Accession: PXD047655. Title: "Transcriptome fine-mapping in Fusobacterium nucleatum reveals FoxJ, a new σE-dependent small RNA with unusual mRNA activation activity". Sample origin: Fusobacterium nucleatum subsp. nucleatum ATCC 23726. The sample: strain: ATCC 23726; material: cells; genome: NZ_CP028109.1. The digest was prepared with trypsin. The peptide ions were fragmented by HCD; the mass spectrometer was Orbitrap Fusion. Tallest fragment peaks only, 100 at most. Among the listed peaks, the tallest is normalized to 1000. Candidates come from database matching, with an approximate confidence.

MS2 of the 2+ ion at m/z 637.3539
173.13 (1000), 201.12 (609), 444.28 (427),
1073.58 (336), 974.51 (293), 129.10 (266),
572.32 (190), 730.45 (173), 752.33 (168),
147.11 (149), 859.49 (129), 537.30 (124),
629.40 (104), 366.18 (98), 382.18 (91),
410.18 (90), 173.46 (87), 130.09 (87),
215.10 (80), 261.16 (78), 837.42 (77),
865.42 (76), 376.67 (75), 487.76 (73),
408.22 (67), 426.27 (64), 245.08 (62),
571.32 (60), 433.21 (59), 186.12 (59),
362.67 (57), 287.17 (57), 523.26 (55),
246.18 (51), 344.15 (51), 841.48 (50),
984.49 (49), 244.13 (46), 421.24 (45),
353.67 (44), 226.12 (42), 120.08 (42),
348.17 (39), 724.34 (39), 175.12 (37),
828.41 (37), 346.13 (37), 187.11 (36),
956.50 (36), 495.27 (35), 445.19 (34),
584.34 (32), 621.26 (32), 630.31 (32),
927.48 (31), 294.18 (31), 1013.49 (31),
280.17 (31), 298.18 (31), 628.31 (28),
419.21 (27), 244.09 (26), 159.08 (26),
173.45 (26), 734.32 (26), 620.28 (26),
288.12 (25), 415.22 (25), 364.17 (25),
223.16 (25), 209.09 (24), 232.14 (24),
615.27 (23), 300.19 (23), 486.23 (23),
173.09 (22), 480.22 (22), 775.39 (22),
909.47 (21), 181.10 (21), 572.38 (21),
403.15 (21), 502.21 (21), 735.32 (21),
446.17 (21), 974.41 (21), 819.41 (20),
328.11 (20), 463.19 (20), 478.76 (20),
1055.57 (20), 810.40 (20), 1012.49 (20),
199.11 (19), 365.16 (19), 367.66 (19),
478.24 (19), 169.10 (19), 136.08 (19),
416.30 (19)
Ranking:
* TVVDETGKPTVK (confidence 99%)
Precursor error: +0.6 ppm | Explained intensity: 65% | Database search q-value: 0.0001 | Protein match: Autotransporter beta-domain protein (HMPREF0397_0488, D5RBA3) | Location: 1585-1596 | Taxon: Fusobacterium nucleatum | Order taken from the database: T1-V2
Annotation:
173.13 → a2+
201.12 → b2+
444.28 → y4+
1073.58 → y10+
974.51 → y9+
129.10 → y1-H2O+
730.45 → y7+
147.11 → y1+
859.49 → y8+
537.30 → y10++
629.40 → y6+
130.09 → y1-NH3+
215.10 → int VD
487.76 → y9++
426.27 → y4-H2O+
245.08 → int DE
186.12 → int GK
287.17 → int TGK
246.18 → y2+
344.15 → int VDE
841.48 → y8-H2O+
421.24 → y8-H2O++
346.13 → int DET
187.11 → int VD-CO
956.50 → y9-H2O+
445.19 → int VDET
927.48 → b9+
280.17 → int PTV-H2O
298.18 → int PTV
159.08 → int TG
288.12 → int ETG
415.22 → b4+
300.19 → b3+
909.47 → b9-H2O+
181.10 → int PT-H2O
572.38 → y5+
403.15 → int DETG
328.11 → int DET-H2O
478.76 → y9-H2O++
1055.57 → y10-H2O+
199.11 → int PT
Looks chimeric with: EAEREHIFNK, charge 2, m/z 636.82; its peaks: y2+ 261.16, y3+ 408.22, b4+ 486.23, b5+ 615.27, b6+ 752.33, b7+ 865.42, b8+ 1012.49